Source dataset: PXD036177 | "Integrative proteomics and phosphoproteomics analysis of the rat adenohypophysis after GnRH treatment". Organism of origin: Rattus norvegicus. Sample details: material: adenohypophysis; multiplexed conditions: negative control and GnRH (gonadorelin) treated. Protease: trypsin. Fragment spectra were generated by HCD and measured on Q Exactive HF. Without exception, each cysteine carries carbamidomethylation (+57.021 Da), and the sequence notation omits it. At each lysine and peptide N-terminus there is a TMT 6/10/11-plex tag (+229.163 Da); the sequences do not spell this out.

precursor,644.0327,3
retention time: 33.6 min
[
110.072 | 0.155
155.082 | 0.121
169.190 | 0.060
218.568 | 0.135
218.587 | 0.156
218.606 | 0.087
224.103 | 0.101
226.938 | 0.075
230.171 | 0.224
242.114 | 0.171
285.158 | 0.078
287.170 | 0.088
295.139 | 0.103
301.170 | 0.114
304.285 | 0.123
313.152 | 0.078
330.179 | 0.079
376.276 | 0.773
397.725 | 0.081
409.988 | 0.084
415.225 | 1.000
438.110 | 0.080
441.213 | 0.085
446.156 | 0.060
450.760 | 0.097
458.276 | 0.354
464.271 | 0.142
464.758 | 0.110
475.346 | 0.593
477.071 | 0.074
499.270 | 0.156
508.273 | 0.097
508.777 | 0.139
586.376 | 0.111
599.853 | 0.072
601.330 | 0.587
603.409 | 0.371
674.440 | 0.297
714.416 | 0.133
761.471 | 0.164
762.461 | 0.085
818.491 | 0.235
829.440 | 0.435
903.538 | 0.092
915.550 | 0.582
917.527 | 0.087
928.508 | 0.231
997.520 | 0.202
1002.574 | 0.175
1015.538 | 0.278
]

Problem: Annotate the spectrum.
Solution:
110.072 imm. H
155.082 internal PG
224.103 internal SPG-H2O
230.171 cleaved tag
242.114 internal SPG
301.170 b3++
313.152 internal PGSA
376.276 y1
415.225 b5++
458.276 y7++
464.271 b2
464.758 b6++
475.346 y2
499.270 b7-H2O++
508.273 b7++
586.376 y3-NH3
601.330 b3
603.409 y3
674.440 y4
714.416 b4
761.471 y5
818.491 y6
829.440 b5
915.550 y7
928.508 b6
997.520 b7-H2O
1002.574 y8
1015.538 b7

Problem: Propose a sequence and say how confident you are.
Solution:
1. FSHIDVSPGSAQVK (prob. 99%)

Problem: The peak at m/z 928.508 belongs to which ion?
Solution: Peak m/z 928.508 -> b6: the first 6 residues (FSHIDV), charge 1+.

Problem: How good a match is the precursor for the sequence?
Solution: m/z (calc) = 644.0315; error = +1.9 ppm.

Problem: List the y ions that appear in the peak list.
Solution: y1, y2, y3, y4, y5, y6, y7 and y8.

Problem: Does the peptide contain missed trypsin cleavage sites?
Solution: None present.